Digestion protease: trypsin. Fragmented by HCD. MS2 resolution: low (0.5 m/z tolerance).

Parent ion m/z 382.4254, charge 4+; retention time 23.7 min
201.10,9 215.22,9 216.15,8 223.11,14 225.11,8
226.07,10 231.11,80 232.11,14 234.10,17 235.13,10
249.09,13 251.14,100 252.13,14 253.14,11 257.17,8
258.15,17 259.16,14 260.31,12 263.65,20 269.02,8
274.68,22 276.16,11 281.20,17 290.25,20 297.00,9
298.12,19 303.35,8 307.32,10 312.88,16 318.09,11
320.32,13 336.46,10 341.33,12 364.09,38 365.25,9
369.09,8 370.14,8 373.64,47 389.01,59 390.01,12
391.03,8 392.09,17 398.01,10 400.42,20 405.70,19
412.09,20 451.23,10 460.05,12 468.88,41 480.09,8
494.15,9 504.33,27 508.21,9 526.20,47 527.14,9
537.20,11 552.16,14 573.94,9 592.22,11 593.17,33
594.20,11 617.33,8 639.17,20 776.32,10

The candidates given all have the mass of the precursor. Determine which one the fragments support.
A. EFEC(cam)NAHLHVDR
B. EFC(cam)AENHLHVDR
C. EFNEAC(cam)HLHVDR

Answer: C

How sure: secure, 99%
Peak identities:
ion	m/z
y3	389.01
y4	526.20
y7 2+	468.88
y8 2+	504.33
y5	639.17
a2	249.09
y3 iso1	390.01
y6	776.32
y4 iso1	527.14